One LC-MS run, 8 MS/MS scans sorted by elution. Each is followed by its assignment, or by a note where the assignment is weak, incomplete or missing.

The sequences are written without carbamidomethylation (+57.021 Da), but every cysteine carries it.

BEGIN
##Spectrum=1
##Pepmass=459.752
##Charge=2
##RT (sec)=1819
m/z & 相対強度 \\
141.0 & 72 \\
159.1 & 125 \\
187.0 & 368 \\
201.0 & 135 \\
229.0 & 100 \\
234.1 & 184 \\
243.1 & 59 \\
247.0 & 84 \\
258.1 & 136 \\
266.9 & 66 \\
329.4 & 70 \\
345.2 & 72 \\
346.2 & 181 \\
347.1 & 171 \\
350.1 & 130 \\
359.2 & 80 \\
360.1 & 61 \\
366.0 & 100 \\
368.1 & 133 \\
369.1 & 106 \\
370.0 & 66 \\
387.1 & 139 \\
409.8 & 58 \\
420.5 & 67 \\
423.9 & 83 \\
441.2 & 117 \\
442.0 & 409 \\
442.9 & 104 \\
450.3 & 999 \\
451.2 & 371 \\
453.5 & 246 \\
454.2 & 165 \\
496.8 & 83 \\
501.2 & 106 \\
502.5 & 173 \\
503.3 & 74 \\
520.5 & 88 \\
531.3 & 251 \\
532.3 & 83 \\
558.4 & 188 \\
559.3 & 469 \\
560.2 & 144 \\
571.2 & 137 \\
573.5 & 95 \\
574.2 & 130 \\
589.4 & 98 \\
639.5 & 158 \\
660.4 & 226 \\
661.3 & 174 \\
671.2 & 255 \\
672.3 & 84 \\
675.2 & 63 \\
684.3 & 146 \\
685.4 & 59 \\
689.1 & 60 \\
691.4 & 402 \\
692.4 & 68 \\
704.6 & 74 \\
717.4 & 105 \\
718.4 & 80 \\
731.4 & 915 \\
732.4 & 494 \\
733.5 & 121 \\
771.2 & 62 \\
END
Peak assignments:
m/z 234.1: y2
m/z 531.3: y5
m/z 660.4: y6
m/z 731.4: y7
m/z 187.0: b2
m/z 258.1: b3
m/z 387.1: b4
m/z 571.2: b6
m/z 684.3: b7
m/z 771.2: b8
m/z 159.1: a2
m/z 359.2: a4
m/z 450.3: parent-H2O²⁺
m/z 532.3: y5 iso1
m/z 685.4: b7 iso1
m/z 732.4: y7 iso1
First choice: GEAEAILSK picked at isotope +1
Confidence in the match: 0.99
Mods: none | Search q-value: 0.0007

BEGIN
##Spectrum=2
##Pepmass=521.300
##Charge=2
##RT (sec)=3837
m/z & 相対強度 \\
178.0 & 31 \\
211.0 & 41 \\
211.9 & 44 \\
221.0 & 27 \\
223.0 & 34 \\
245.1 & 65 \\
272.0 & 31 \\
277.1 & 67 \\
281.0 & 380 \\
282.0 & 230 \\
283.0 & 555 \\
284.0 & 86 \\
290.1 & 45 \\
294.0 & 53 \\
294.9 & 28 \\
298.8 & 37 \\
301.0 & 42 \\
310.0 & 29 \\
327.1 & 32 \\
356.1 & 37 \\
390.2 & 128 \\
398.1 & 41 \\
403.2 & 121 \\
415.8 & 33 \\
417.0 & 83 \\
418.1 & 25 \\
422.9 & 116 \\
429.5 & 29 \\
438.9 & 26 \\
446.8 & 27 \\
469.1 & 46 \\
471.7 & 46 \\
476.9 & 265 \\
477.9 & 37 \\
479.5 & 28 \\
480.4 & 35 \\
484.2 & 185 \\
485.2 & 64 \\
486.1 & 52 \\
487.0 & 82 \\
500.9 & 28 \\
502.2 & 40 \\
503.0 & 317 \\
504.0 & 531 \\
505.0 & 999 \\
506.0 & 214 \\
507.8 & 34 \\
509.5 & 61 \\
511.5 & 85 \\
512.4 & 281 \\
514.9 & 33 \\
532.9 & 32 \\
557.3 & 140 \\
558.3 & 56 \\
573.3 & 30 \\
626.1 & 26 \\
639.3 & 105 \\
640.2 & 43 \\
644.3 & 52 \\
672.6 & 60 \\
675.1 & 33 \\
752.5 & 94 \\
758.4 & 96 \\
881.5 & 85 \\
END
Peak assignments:
m/z 290.1: y3
m/z 403.2: y4
m/z 573.3: y6
m/z 644.3: y7
m/z 758.4: y8
m/z 398.1: b4
m/z 639.3: b7
m/z 752.5: b8
m/z 881.5: b9
m/z 272.0: y3-H2O
m/z 512.4: parent-H2O²⁺
m/z 640.2: b7 iso1
First choice: ALVNAGLIEAA
Confidence in the match: 0.80

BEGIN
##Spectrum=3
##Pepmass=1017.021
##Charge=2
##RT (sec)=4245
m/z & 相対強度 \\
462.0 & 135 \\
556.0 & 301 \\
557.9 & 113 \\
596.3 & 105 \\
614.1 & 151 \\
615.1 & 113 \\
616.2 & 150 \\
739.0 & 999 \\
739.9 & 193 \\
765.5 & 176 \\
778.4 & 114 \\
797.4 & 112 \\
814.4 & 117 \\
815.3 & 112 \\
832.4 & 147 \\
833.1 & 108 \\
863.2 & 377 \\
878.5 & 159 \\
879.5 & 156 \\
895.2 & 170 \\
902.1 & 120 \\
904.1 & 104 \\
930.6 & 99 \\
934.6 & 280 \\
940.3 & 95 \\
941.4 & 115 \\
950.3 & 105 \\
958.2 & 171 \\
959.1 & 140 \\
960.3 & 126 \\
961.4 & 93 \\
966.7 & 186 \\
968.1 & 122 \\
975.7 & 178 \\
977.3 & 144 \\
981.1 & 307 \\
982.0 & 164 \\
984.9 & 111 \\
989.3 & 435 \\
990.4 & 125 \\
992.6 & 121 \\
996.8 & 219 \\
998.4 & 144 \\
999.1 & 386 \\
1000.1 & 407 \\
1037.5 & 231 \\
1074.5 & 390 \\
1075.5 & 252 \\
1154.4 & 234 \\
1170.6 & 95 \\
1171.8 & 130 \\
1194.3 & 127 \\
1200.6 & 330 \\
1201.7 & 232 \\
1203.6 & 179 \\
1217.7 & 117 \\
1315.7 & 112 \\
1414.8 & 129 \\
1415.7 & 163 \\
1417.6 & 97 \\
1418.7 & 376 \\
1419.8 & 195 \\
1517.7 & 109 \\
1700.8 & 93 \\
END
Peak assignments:
m/z 765.5: y6
m/z 878.5: y7
m/z 977.3: y8
m/z 1074.5: y9
m/z 1203.6: y10
m/z 1418.7: y12
m/z 1517.7: y13
m/z 895.2: y16²⁺
m/z 614.1: b6
m/z 1154.4: b11
m/z 1414.8: b13
m/z 596.3: b6-H2O
m/z 940.3: b9-H2O
m/z 941.4: b9-NH3
m/z 1037.5: b10-H2O
m/z 1075.5: y9 iso1
m/z 1419.8: y12 iso1
First choice: DQTGLVSQEPVLFNDTIR picked at isotope +1
Confidence in the match: 0.99
Mods: none | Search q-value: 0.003

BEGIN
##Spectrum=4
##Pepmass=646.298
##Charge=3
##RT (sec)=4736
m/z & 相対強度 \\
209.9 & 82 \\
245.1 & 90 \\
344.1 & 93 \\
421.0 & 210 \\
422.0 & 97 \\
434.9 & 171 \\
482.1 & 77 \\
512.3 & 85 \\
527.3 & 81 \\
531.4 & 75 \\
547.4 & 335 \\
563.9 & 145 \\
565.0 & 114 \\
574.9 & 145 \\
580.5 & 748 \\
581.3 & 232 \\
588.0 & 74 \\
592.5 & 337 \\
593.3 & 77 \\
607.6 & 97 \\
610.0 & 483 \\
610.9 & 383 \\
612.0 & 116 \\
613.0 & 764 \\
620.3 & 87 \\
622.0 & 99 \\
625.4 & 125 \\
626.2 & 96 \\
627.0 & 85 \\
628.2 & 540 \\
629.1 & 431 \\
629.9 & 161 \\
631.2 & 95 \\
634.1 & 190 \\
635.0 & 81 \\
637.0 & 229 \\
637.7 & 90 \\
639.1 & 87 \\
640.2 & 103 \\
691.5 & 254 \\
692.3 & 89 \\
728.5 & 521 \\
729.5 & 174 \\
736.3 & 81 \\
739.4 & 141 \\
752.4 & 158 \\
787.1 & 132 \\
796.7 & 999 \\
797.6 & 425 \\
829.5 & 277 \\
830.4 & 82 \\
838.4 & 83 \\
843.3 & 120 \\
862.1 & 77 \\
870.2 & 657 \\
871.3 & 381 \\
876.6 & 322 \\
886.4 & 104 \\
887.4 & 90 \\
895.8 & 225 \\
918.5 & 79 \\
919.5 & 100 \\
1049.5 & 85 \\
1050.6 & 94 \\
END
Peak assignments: -
First choice: unassigned

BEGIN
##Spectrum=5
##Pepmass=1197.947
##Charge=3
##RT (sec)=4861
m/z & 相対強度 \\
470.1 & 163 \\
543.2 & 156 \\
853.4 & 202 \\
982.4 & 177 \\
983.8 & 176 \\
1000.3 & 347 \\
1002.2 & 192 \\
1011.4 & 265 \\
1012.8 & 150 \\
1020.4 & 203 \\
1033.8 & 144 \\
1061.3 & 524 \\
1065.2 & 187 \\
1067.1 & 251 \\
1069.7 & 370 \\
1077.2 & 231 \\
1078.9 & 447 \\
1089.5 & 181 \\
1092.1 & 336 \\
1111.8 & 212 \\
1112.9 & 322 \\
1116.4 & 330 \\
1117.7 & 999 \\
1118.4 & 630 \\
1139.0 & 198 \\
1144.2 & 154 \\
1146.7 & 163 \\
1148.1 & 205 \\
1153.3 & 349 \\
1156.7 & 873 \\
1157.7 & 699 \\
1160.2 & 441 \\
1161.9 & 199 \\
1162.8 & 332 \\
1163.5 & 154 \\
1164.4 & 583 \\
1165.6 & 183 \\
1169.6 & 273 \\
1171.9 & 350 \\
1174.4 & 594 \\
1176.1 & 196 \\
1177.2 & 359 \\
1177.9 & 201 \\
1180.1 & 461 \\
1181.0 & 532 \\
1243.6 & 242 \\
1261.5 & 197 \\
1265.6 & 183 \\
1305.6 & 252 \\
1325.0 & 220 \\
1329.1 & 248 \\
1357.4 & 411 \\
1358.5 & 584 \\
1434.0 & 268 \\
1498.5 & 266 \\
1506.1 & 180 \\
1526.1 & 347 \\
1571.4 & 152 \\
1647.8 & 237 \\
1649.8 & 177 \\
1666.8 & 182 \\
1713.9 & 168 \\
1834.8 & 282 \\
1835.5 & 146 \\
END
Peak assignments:
m/z 1020.4: y20²⁺
m/z 1117.7: y22²⁺
m/z 1174.4: y23²⁺
m/z 1305.6: y25²⁺
m/z 1434.0: y28²⁺
m/z 1526.1: y30²⁺
m/z 1065.2: y32³⁺
m/z 470.1: b5
m/z 853.4: b10
m/z 982.4: b11
m/z 1118.4: b23²⁺
m/z 1180.1: b25-H2O²⁺
m/z 1713.9: b35-H2O²⁺
First choice: DLVAAALAAGEFDLPPPPPPPTPAAEEPAKTDEPAK picked at isotope +1
Confidence in the match: 0.60

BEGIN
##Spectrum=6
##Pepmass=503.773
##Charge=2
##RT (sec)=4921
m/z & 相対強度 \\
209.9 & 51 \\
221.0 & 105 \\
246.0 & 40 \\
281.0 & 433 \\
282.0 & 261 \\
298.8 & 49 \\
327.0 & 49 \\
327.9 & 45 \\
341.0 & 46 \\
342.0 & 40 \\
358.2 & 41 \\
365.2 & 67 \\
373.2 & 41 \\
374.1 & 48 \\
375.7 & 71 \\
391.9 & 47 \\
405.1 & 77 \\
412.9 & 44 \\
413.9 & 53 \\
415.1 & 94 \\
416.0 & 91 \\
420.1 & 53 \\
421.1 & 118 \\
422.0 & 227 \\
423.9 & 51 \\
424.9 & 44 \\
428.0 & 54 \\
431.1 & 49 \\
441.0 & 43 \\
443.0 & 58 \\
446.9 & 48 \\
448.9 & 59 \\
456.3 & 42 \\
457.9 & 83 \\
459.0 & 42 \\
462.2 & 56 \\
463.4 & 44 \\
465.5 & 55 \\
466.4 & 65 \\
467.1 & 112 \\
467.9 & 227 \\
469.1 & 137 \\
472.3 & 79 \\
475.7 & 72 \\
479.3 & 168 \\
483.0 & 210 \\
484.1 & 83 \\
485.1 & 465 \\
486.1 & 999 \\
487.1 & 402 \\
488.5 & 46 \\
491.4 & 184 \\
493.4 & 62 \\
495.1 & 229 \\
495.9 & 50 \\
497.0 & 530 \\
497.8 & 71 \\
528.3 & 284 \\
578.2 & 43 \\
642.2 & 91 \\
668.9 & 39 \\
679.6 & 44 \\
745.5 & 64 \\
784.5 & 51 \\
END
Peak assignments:
m/z 365.2: y4
m/z 479.3: y5
m/z 358.2: b3
m/z 415.1: b4
m/z 528.3: b5
m/z 642.2: b6
m/z 462.2: y5-NH3
First choice: MLLGLNAAGF
Confidence in the match: 0.50

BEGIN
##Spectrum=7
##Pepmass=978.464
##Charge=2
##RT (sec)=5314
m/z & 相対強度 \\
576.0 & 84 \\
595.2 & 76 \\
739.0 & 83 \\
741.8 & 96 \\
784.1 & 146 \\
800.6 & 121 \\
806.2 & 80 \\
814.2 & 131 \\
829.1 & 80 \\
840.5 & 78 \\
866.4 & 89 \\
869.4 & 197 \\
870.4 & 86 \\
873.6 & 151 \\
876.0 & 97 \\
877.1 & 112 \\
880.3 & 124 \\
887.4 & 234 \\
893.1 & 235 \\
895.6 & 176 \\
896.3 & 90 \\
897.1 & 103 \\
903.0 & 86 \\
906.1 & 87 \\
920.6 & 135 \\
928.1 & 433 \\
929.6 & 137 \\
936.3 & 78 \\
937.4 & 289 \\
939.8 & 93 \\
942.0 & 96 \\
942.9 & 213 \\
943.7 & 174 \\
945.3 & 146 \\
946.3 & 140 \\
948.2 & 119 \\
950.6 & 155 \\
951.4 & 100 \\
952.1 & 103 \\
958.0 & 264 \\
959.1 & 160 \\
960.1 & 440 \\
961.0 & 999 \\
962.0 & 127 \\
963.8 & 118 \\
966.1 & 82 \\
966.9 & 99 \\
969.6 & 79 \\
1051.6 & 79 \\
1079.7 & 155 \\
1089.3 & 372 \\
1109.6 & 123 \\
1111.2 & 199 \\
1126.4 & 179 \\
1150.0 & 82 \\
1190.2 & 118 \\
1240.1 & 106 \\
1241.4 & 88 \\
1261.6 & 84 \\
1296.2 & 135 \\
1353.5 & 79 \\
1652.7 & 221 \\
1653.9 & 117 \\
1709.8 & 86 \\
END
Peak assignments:
m/z 869.4: y8
m/z 1126.4: y11
m/z 1652.7: b15
m/z 1709.8: b16
m/z 1353.5: y13-NH3
m/z 969.6: parent-H2O²⁺
m/z 870.4: y8 iso1
m/z 1653.9: b15 iso1
First choice: NQLTELMSGLAEHDLGPM
Confidence in the match: 0.25

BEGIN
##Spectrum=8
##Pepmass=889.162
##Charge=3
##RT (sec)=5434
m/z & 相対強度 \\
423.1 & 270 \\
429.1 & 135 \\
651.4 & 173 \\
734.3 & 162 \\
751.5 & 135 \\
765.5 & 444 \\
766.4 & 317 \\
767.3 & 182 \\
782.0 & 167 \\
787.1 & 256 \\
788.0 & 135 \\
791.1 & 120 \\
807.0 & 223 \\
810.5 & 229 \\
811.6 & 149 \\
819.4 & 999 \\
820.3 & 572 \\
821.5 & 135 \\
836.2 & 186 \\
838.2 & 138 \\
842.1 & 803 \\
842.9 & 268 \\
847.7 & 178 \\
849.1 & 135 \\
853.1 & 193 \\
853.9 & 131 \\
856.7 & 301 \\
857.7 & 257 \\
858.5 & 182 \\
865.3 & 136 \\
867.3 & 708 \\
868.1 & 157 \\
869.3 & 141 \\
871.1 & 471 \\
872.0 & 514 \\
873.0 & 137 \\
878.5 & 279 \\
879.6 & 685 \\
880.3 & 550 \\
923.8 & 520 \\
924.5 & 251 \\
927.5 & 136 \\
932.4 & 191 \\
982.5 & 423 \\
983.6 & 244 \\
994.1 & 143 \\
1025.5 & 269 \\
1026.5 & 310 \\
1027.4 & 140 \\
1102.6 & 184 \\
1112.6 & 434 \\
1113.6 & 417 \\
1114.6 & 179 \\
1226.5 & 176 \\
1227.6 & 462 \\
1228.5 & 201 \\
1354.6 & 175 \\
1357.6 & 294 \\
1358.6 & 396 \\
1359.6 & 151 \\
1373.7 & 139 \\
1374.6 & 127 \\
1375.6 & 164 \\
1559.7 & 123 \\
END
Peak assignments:
m/z 819.4: y8
m/z 932.4: y9
m/z 1102.6: y11
m/z 842.1: y16²⁺
m/z 982.5: b10
m/z 782.0: b15²⁺
m/z 810.5: b16²⁺
m/z 867.3: b17²⁺
m/z 923.8: b18²⁺
m/z 820.3: y8 iso1
First choice: ISTPTAQLGLPELQLGIIPGFGGTQR picked at isotope +1
Confidence in the match: 0.60

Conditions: Digest: trypsin. Fragmentation: CID. Fragment masses are of low resolution, good to about 0.5 m/z.